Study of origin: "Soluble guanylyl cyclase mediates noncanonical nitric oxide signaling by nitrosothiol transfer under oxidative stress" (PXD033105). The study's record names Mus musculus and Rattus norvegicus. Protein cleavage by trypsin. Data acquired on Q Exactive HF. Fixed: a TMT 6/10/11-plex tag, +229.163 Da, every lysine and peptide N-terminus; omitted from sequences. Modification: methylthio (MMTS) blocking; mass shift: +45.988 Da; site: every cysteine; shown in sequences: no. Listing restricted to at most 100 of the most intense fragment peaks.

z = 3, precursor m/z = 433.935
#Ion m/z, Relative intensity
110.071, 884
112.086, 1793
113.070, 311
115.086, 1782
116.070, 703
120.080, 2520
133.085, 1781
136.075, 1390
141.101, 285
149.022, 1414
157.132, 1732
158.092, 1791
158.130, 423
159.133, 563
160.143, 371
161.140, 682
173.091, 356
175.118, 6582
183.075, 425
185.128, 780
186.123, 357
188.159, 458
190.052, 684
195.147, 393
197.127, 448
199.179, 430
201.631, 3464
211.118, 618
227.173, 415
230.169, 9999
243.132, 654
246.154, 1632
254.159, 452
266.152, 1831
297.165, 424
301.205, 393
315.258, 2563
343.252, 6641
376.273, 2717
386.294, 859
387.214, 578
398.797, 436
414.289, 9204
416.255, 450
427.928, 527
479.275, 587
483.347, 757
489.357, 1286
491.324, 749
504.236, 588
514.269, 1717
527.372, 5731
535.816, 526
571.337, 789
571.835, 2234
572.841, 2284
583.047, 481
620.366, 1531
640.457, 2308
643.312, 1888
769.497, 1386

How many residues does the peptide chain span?
Length: 9 residues.

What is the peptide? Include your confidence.
1. IALLEEARR - 99%

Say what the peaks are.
{"230.169": "tag ion", "414.289": "b2", "343.252": "b1", "175.118": "y1", "527.372": "b3", "201.631": "y3^2", "315.258": "a1", "640.457": "b4", "643.312": "y5-NH3", "266.152": "y4^2", "112.086": "R-NH3 immonium", "158.092": "y1-NH3", "157.132": "int AL-CO", "514.269": "y4-NH3", "769.497": "b5", "386.294": "a2", "185.128": "int AL", "243.132": "int LE", "479.275": "y8^2", "387.214": "y6^2", "427.928": "precursor-H2O^3", "199.179": "int LL-CO", "227.173": "int LL"}

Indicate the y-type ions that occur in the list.
y1, y3, y4, y6 and y8.

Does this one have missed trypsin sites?
Cleavage was missed after R8, for a total of 1.

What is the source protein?
Ezrin (Ezr, P26040, Mus musculus), residues 428 to 436; number of other genes with the same peptide: 1.

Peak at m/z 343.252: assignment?
The peak at m/z 343.252 belongs to b1, i.e. the first residue (I), charge 1+.